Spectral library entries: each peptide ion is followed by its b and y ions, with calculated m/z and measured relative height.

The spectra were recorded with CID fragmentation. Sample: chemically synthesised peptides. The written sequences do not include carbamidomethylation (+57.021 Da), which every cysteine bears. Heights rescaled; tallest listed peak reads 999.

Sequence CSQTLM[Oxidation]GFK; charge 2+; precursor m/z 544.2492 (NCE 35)
[248.070, 278] = b2|[294.181, 76] = y2|[306.165, 10] = y5^2+|[351.203, 521] = y3|[376.129, 248] = b3|[420.718, 75] = y7^2+|[464.234, 32] = y8^2+|[477.176, 171] = b4
[498.238, 638] = y4|[590.260, 72] = b5|[611.322, 458] = y5|[712.370, 939] = y6|[737.296, 132] = b6|[794.317, 51] = b7|[840.428, 999] = y7|[927.460, 128] = y8
[941.386, 332] = b8

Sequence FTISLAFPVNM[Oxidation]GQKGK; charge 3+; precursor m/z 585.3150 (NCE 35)
[204.134, 2] = y2|[249.123, 72] = b2|[259.158, 1] = y5^2+|[332.676, 2] = y6^2+|[362.207, 4] = b3|[389.697, 2] = y7^2+|[439.232, 3] = y8^2+|[449.239, 17] = b4
[460.288, 3] = y4|[487.758, 64] = y9^2+|[517.309, 7] = y5|[561.292, 143] = y10^2+|[562.324, 33] = b5|[596.811, 267] = y11^2+|[633.361, 13] = b6|[653.353, 86] = y12^2+
[664.345, 4] = y6|[696.869, 551] = y13^2+|[753.411, 999] = y14^2+|[775.905, 2] = b14^2+|[778.388, 7] = y7|[780.429, 3] = b7|[803.935, 103] = y15^2+|[804.416, 103] = b15^2+
[877.456, 5] = y8|[877.482, 5] = b8|[974.509, 12] = y9|[976.550, 1] = b9|[1121.577, 1] = y10|[1192.614, 1] = y11

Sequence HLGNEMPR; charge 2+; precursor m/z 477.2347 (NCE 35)
[175.119, 21] = y1|[251.150, 454] = b2|[272.172, 41] = y2|[276.132, 6] = b5^2+|[308.172, 15] = b3|[352.163, 1] = y6^2+|[390.179, 10] = b7^2+|[403.212, 101] = y3
[408.705, 20] = y7^2+|[422.215, 21] = b4|[532.255, 30] = y4|[551.257, 71] = b5|[646.298, 56] = y5|[682.298, 63] = b6|[703.319, 999] = y6|[779.350, 26] = b7
[816.403, 256] = y7

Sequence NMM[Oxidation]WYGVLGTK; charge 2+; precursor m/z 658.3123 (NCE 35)
[246.091, 189] = b2|[248.160, 23] = y2|[259.171, 12] = y5^2+|[305.182, 213] = y3|[369.213, 31] = y7^2+|[393.126, 374] = b3|[418.266, 389] = y4|[462.253, 39] = y8^2+
[517.334, 152] = y5|[535.771, 502] = y9^2+|[574.356, 764] = y6|[579.205, 269] = b4|[601.291, 538] = y10^2+|[737.419, 600] = y7|[742.269, 329] = b5|[799.290, 84] = b6
[898.359, 210] = b7|[923.499, 982] = y8|[1011.443, 197] = b8|[1068.464, 34] = b9|[1070.534, 999] = y9|[1169.512, 104] = b10|[1201.574, 11] = y10

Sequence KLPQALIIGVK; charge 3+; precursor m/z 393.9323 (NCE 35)
[147.113, 167] = y1|[152.105, 5] = y3^2+|[170.123, 5] = b3^2+|[208.647, 75] = y4^2+|[234.152, 193] = b4^2+|[242.186, 50] = b2|[246.181, 38] = y2|[265.189, 184] = y5^2+
[269.671, 187] = b5^2+|[303.203, 447] = y3|[321.731, 352] = y6^2+|[326.213, 999] = b6^2+|[339.239, 22] = b3|[357.250, 133] = y7^2+|[382.755, 666] = b7^2+|[416.287, 551] = y4
[421.279, 8] = y8^2+|[439.297, 461] = b8^2+|[467.298, 165] = b4|[467.808, 165] = b9^2+|[469.805, 73] = y9^2+|[517.342, 127] = b10^2+|[526.347, 67] = y10^2+|[529.371, 923] = y5
[538.335, 451] = b5|[642.455, 169] = y6|[651.419, 201] = b6|[713.492, 111] = y7|[764.503, 89] = b7|[934.608, 3] = b9|[938.603, 3] = y9

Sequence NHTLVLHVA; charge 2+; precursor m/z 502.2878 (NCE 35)
[189.123, 31] = y2|[252.109, 149] = b2|[283.158, 2] = b5^2+|[326.182, 94] = y3|[326.213, 94] = y6^2+|[353.157, 44] = b3|[408.230, 655] = b7^2+|[439.266, 63] = y4
[445.266, 90] = y8^2+|[457.764, 999] = b8^2+|[466.241, 62] = b4|[538.335, 55] = y5|[565.309, 40] = b5|[651.419, 88] = y6|[678.393, 65] = b6|[752.466, 191] = y7
[815.452, 59] = b7|[889.525, 22] = y8|[914.521, 23] = b8

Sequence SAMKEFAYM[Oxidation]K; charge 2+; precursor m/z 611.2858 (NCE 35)
[274.131, 1] = b5^2+|[290.117, 49] = b3|[294.148, 146] = y2|[338.162, 3] = y5^2+|[383.184, 7] = b7^2+|[402.683, 2] = y6^2+|[418.212, 92] = b4|[457.212, 271] = y3
[466.731, 367] = y7^2+|[528.249, 282] = y4|[532.251, 999] = y8^2+|[538.233, 33] = b9^2+|[547.254, 305] = b5|[567.770, 171] = y9^2+|[675.317, 598] = y5|[694.323, 175] = b6
[765.360, 274] = b7|[804.360, 910] = y6|[928.423, 253] = b8|[932.455, 343] = y7|[1063.495, 139] = y8|[1075.459, 209] = b9|[1134.532, 2] = y9

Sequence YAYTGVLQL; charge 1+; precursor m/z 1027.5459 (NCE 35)
[373.245, 30] = y3|[398.171, 31] = b3|[472.313, 17] = y4|[499.219, 81] = b4|[529.334, 53] = y5|[556.240, 53] = b5|[630.382, 246] = y6|[655.309, 569] = b6
[768.393, 641] = b7|[793.445, 273] = y7|[864.483, 5] = y8|[896.451, 999] = b8

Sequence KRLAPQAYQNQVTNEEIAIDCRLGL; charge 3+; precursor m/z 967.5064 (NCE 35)
[283.692, 1] = b5^2+|[285.203, 4] = b2|[302.207, 3] = y3|[347.722, 1] = b6^2+|[367.187, 1] = y6^2+|[383.240, 4] = b7^2+|[398.287, 9] = b3|[458.309, 32] = y4
[459.247, 11] = y8^2+|[464.772, 7] = b8^2+|[469.325, 86] = b4|[515.789, 7] = y9^2+|[528.801, 26] = b9^2+|[566.377, 13] = b5|[580.311, 7] = y10^2+|[585.823, 34] = b10^2+
[618.339, 719] = y5|[644.832, 2] = y11^2+|[649.852, 74] = b11^2+|[694.436, 68] = b6|[699.386, 162] = b12^2+|[701.853, 16] = y12^2+|[733.366, 668] = y6|[749.910, 73] = b13^2+
[752.377, 9] = y13^2+|[765.473, 97] = b7|[806.931, 181] = b14^2+|[846.450, 454] = y7|[865.941, 12] = y15^2+|[871.453, 364] = b15^2+|[917.487, 866] = y8|[922.962, 11] = y16^2+
[928.536, 170] = b8|[935.974, 444] = b16^2+|[992.516, 899] = b17^2+|[1030.571, 425] = y9|[1056.595, 97] = b9|[1068.523, 29] = y18^2+|[1084.577, 856] = b19^2+|[1104.042, 8] = y19^2+
[1142.090, 999] = b20^2+|[1159.614, 286] = y10|[1168.071, 6] = y20^2+|[1170.638, 61] = b10|[1216.597, 150] = y21^2+|[1222.105, 65] = b21^2+|[1252.116, 12] = y22^2+|[1288.657, 138] = y11
[1298.696, 47] = b11|[1300.156, 46] = b22^2+|[1308.658, 12] = y23^2+|[1356.698, 11] = b23^2+|[1386.708, 76] = y24^2+|[1397.765, 70] = b12|[1402.699, 160] = y12|[1498.812, 16] = b13
[1503.747, 285] = y13|[1602.816, 59] = y14|[1612.855, 8] = b14|[1730.874, 12] = y15|[1741.898, 5] = b15|[1844.917, 16] = y16|[1870.941, 2] = b16|[1972.976, 2] = y17
[1984.025, 1] = b17

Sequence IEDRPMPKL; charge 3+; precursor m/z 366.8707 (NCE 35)
[132.102, 19] = y1|[179.128, 1] = y3^2+|[243.134, 78] = b2|[257.635, 10] = b4^2+|[260.197, 5] = y2|[293.175, 18] = y5^2+|[306.161, 3] = b5^2+|[357.250, 257] = y3
[358.161, 94] = b3|[371.226, 24] = y6^2+|[371.681, 24] = b6^2+|[420.208, 30] = b7^2+|[428.739, 647] = y7^2+|[484.255, 136] = b8^2+|[488.290, 6] = y4|[493.260, 999] = y8^2+
[514.262, 10] = b4|[585.343, 8] = y5|[611.315, 8] = b5|[741.444, 1] = y6|[742.355, 9] = b6|[839.408, 1] = b7|[856.471, 1] = y7

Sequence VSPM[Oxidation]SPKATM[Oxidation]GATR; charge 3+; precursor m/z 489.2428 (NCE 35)
[174.106, 1] = y3^2+|[175.119, 5] = y1|[187.108, 76] = b2|[276.134, 5] = y5^2+|[276.167, 5] = y2|[284.160, 1] = b3|[326.658, 6] = y6^2+|[347.204, 4] = y3
[362.176, 8] = y7^2+|[372.191, 17] = b7^2+|[404.225, 20] = y4|[407.710, 6] = b8^2+|[431.196, 11] = b4|[458.234, 11] = b9^2+|[474.750, 35] = y9^2+|[518.228, 36] = b5
[518.266, 36] = y10^2+|[531.752, 14] = b10^2+|[551.261, 7] = y5|[560.262, 4] = b11^2+|[591.784, 20] = y11^2+|[615.281, 2] = b6|[640.310, 999] = y12^2+|[646.305, 6] = b13^2+
[652.308, 8] = y6|[683.826, 102] = y13^2+|[723.345, 2] = y7|[743.376, 1] = b7|[814.413, 2] = b8|[915.460, 1] = b9|[948.493, 1] = y9|[1035.525, 1] = y10
[1062.496, 1] = b10|[1190.554, 1] = b12